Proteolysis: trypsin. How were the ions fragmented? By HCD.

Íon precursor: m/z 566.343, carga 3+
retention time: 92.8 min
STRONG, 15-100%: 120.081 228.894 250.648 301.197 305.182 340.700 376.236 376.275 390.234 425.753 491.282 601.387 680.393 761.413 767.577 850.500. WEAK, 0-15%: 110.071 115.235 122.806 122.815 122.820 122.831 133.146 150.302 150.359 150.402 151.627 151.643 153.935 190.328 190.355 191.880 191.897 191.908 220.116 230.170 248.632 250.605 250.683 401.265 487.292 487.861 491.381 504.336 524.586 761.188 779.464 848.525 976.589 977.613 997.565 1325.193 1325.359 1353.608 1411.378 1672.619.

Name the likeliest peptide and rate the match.
(tmt)-LHEAVAFVPQK(tmt) - 0.99

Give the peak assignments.
110.071: immonium H
120.081: immonium F
230.170: tag ion
301.197: y3++
305.182: b3++
340.700: b4++
376.275: y1
390.234: b5++
425.753: b6++
504.336: y2
601.387: y3
680.393: b4
779.464: b5
850.500: b6
997.565: b7

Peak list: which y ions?
y1, y2 and y3.

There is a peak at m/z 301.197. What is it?
That's y3++ at m/z 301.197, in other words the last 3 residues (PQK), charge 2+.

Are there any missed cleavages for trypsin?
The peptide contains none.